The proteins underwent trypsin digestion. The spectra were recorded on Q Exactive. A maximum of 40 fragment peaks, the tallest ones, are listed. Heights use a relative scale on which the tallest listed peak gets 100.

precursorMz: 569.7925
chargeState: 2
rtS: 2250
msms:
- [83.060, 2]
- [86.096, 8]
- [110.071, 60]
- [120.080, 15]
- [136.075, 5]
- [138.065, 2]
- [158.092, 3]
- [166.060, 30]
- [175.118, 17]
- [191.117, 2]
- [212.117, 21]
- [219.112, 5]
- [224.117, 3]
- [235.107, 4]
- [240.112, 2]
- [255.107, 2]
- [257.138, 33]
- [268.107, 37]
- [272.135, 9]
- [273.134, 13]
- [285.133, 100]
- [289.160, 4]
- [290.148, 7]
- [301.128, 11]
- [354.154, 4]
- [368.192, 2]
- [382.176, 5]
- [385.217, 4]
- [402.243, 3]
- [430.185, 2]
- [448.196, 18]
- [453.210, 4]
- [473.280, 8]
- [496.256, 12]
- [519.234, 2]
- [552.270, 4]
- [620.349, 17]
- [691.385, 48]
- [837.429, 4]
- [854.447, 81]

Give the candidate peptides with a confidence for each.
FHYAFALNR
ID confidence: secure, 99%

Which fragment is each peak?
immonium L/I: 86.096
immonium H: 110.071
immonium F: 120.080
immonium Y: 136.075
y1-NH3: 158.092
y1: 175.118
int(AF-CO): 191.117
int(AF): 219.112
int(YA): 235.107
a2: 257.138
y2-NH3: 272.135
int(HY-CO): 273.134
b2: 285.133
y2: 289.160
int(AFA): 290.148
int(HY): 301.128
int(YAF): 382.176
y3-NH3: 385.217
y3: 402.243
b3-H2O: 430.185
b3: 448.196
int(YAFA): 453.210
y4: 473.280
y8++: 496.256
b4: 519.234
y5: 620.349
y6: 691.385
y7-NH3: 837.429
y7: 854.447

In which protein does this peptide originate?
mitogen-activated protein kinase kinase kinase (MAP3K5, A0A8C0M897), residues 345 to 353; the same sequence is also encoded elsewhere (other genes: 5).

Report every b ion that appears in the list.
b2, b3 and b4.

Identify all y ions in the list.
y1, y2, y3, y4, y5, y6, y7 and y8.

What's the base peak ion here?
m/z 285.133: b2, the first 2 residues (FH), charge 1+.